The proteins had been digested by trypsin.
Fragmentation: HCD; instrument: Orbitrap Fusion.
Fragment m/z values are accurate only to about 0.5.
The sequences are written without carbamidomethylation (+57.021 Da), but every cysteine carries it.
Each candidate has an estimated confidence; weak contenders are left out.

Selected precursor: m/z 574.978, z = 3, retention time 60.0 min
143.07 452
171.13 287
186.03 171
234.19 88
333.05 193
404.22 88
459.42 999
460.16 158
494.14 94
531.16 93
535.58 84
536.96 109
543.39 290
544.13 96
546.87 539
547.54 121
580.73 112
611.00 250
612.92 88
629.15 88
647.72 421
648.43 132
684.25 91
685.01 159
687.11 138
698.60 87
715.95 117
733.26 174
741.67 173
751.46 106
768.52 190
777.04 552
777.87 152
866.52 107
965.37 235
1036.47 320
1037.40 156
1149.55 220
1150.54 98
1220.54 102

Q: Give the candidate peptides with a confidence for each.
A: AVANFAIAVDRPYTSK
Assignment confidence: high

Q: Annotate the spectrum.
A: a2 = 143.07; b2 = 171.13; y2 = 234.19; y11²⁺ = 611.00; y12²⁺ = 684.25; y13²⁺ = 741.67; y6 = 751.46; y14²⁺ = 777.04; y7 = 866.52; y8 = 965.37; y9 = 1036.47; y9 M+1 = 1037.40; y10 = 1149.55; y10 M+1 = 1150.54; y11 = 1220.54

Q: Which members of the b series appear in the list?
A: b2.